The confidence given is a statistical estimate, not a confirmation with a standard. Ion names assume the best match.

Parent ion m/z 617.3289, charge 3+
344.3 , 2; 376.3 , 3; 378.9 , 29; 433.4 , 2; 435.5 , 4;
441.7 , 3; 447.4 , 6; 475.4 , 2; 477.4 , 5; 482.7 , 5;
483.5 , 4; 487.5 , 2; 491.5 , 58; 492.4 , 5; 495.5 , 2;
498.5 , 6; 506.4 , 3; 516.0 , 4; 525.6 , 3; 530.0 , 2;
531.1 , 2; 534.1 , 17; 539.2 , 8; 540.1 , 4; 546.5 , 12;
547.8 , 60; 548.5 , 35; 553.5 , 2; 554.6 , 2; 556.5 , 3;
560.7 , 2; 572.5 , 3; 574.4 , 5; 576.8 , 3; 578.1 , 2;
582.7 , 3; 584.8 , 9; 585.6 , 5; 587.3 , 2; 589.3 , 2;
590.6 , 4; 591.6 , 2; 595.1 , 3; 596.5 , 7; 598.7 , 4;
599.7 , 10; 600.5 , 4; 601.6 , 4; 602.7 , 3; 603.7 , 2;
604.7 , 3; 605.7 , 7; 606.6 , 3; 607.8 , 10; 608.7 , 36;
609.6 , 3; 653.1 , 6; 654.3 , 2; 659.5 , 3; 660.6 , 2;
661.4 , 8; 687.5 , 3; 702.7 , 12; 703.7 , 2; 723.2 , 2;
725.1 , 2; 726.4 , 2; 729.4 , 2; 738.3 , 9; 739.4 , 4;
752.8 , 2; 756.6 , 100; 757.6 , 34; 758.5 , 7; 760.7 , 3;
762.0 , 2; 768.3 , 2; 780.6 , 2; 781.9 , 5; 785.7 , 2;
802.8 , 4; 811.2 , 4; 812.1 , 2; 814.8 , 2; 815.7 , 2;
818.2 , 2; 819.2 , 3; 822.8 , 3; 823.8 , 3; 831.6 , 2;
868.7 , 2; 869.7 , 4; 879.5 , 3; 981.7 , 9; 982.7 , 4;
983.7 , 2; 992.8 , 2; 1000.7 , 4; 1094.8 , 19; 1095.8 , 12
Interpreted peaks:
376.3  y3
378.9  y7^2
447.4  y4
491.5  b10^2
546.5  y5
547.8  b11^2
659.5  y6
702.7  b14^2
738.3  b15^2
756.6  y7
757.6  y7 iso1
869.7  y8
981.7  b10
982.7  b10 iso1
1094.8  b11
1095.8  b11 iso1
Best match: VM[Oxidation]QGHAGANVIPLVASNR [confident]
Modified residues: oxidation on M2
Formula: C78H132N26O24S
Calculated mass: 1848.9629 Da
Precursor mass error: +1.1 ppm
Share of listed intensity explained: 51%
Bonds covered: 6 of 17
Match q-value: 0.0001
Protein: N-carbamoylputrescine amidase (SELMODRAFT_185983, D8T6U8)
Protein positions: 199-216
Protein's organism: Selaginella moellendorffii
Observed mass: 1848.965 Da
Residues the ladder does not order: V1-V10, S16-R18

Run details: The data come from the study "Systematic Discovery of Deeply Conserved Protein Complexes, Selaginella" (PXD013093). Biological source: Selaginella moellendorffii. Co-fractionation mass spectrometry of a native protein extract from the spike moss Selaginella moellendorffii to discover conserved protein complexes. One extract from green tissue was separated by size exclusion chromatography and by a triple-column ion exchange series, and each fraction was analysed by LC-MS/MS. Experimental condition: run type: fraction series; material: green tissue; extract: native protein extract, size exclusion chromatography; fraction: SEC fraction 26. Digested with trypsin. The experiment used Orbitrap Fusion Lumos as its mass spectrometer. Fragments were measured at unit resolution, so match them within 0.5 m/z.